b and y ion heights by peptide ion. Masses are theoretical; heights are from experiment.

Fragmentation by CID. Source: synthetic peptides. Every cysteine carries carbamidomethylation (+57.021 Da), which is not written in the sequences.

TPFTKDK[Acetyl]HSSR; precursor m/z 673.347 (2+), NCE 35
262.1510 (5) [y2+]
328.6774 (4) [y5++]
345.6765 (2) [b6++]
346.1761 (10) [b3+]
349.1830 (13) [y3+]
430.7292 (3) [b7++]
447.2238 (10) [b4+]
450.2383 (7) [y7++]
486.2419 (20) [y4+]
499.2587 (2) [b8++]
500.7621 (31) [y8++]
542.7747 (3) [b9++]
574.2964 (100) [y9++]
575.3188 (17) [b5+]
586.2908 (2) [b10++]
622.8228 (36) [y10++]
656.3475 (59) [y5+]
690.3457 (16) [b6+]
771.3744 (48) [y6+]
860.4512 (9) [b7+]
899.4694 (21) [y7+]
997.5101 (9) [b8+]
1000.5170 (44) [y8+]
1084.5422 (6) [b9+]
1147.5854 (15) [y9+]
1171.5742 (5) [b10+]

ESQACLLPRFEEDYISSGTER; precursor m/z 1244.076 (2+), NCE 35
462.2307 (1) [y4+]
549.2627 (2) [y5+]
636.2947 (3) [y6+]
749.3788 (4) [y7+]
843.3919 (5) [y14++]
899.9340 (3) [y15++]
912.4421 (100) [y8+]
956.4760 (3) [y16++]
1027.4691 (16) [y9+]
1036.4913 (3) [y17++]
1055.5303 (3) [b9+]
1072.0099 (3) [y18++]
1136.0392 (1) [y19++]
1156.5117 (12) [y10+]
1179.5552 (35) [y20++]
1202.5986 (3) [b10+]
1285.5543 (3) [y11+]
1331.6412 (10) [b11+]
1432.6227 (7) [y12+]
1460.6838 (11) [b12+]
1575.7108 (78) [b13+]
1685.7766 (2) [y14+]
1738.7742 (4) [b14+]
1851.8582 (5) [b15+]
1938.8903 (2) [b16+]

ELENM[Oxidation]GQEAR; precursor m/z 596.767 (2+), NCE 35
175.1190 (11) [y1+]
243.1339 (6) [b2+]
246.1561 (40) [y2+]
354.1607 (33) [y6++]
372.1765 (6) [b3+]
375.1987 (87) [y3+]
411.1822 (59) [y7++]
475.7035 (37) [y8++]
486.2195 (5) [b4+]
503.2572 (19) [y4+]
532.2455 (6) [y9++]
560.2787 (100) [y5+]
633.2549 (9) [b5+]
690.2763 (6) [b6+]
707.3141 (52) [y6+]
818.3349 (20) [b7+]
821.3571 (61) [y7+]
947.3775 (5) [b8+]
950.3996 (26) [y8+]
1018.4146 (6) [b9+]
1063.4836 (2) [y9+]

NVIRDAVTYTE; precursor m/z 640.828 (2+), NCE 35
214.1186 (3) [b2+]
249.1081 (35) [y2+]
327.2027 (11) [b3+]
384.7218 (1) [b7++]
412.1714 (25) [y3+]
435.2456 (4) [b8++]
477.7300 (3) [y8++]
483.3038 (8) [b4+]
513.2191 (51) [y4+]
516.7773 (17) [b9++]
534.2720 (7) [y9++]
567.3011 (69) [b10++]
583.8062 (11) [y10++]
598.3307 (6) [b5+]
612.2875 (41) [y5+]
669.3679 (13) [b6+]
683.3246 (4) [y6+]
768.4363 (100) [b7+]
798.3516 (7) [y7+]
869.4839 (51) [b8+]
954.4527 (6) [y8+]
1032.5472 (70) [b9+]
1067.5367 (17) [y9+]
1133.5950 (9) [b10+]

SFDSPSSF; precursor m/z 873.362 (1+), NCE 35
253.1183 (2) [y2+]
350.1347 (3) [b3+]
437.2031 (100) [y4+]
524.2351 (20) [y5+]
534.2195 (6) [b5+]
621.2515 (20) [b6+]
639.2620 (9) [y6+]
708.2835 (48) [b7+]

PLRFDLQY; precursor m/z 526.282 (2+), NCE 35
182.0812 (37) [y1+]
310.1397 (10) [y2+]
315.1739 (1) [b5++]
367.2452 (3) [b3+]
371.7159 (5) [b6++]
421.2138 (18) [y6++]
423.2238 (3) [y3+]
435.7452 (100) [b7++]
477.7558 (1) [y7++]
514.3137 (3) [b4+]
629.3406 (6) [b5+]
685.3192 (5) [y5+]
742.4246 (18) [b6+]
841.4203 (2) [y6+]
870.4832 (65) [b7+]

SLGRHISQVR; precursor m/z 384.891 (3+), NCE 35
175.1190 (5) [y1+]
201.1234 (5) [b2+]
274.1874 (4) [y2+]
276.1561 (76) [b5++]
301.6847 (10) [y5++]
332.6981 (21) [b6++]
370.2141 (13) [y6++]
376.2141 (14) [b7++]
402.2459 (14) [y3+]
414.2459 (39) [b4+]
440.2434 (5) [b8++]
476.7754 (1) [y8++]
489.2780 (100) [y4+]
551.3049 (59) [b5+]
602.3621 (35) [y5+]

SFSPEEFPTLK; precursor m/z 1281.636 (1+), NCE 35
458.2973 (88) [y4+]
605.3657 (64) [y5+]
677.2777 (9) [b6+]
734.4083 (30) [y6+]
824.3461 (17) [b7+]
863.4509 (3) [y7+]
921.3989 (2) [b8+]
960.5037 (100) [y8+]
1022.4465 (8) [b9+]
1047.5356 (41) [y9+]
1135.5306 (46) [b10+]
1194.6041 (3) [y10+]

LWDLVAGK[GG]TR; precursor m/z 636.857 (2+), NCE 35
276.1666 (12) [y2+]
300.1707 (12) [b2+]
373.2194 (2) [y6++]
415.1976 (33) [b3+]
429.7614 (3) [y7++]
487.2749 (9) [y8++]
499.2769 (10) [b8++]
518.3045 (12) [y3+]
528.2817 (21) [b4+]
549.8007 (4) [b9++]
575.3260 (81) [y4+]
580.3146 (45) [y9++]
627.3501 (100) [b5+]
646.3631 (93) [y5+]
698.3872 (29) [b6+]
745.4315 (43) [y6+]
755.4086 (9) [b7+]
858.5156 (16) [y7+]
973.5425 (32) [y8+]
997.5466 (13) [b8+]
1098.5942 (7) [b9+]

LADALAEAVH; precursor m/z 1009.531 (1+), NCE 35
300.1554 (2) [b3+]
326.1823 (9) [y3+]
371.1925 (7) [b4+]
455.2249 (8) [y4+]
484.2766 (12) [b5+]
526.2620 (12) [y5+]
555.3137 (33) [b6+]
639.3461 (15) [y6+]
684.3563 (28) [b7+]
710.3832 (36) [y7+]
755.3934 (100) [b8+]
825.4101 (11) [y8+]
854.4618 (93) [b9+]
896.4472 (1) [y9+]

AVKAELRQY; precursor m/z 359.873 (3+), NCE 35
171.1128 (17) [b2+]
182.0812 (10) [y1+]
250.1474 (5) [b5++]
290.1661 (4) [y4++]
299.2078 (3) [b3+]
306.6894 (3) [b6++]
310.1397 (2) [y2+]
384.7400 (9) [b7++]
390.2060 (1) [y6++]
448.7693 (27) [b8++]
454.2534 (100) [y7++]
466.2408 (13) [y3+]
499.2875 (8) [b5+]
503.7876 (34) [y8++]
579.3250 (5) [y4+]

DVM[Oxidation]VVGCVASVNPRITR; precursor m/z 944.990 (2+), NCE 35
636.8457 (4) [y11++]
642.4045 (8) [y5+]
665.3564 (8) [y12++]
750.8685 (8) [b14++]
756.4475 (8) [y6+]
764.4249 (8) [y14++]
777.3270 (4) [b7+]
807.4105 (12) [b15++]
855.5159 (100) [y7+]
887.4767 (75) [y16++]
1013.5851 (4) [y9+]
1272.6841 (8) [y11+]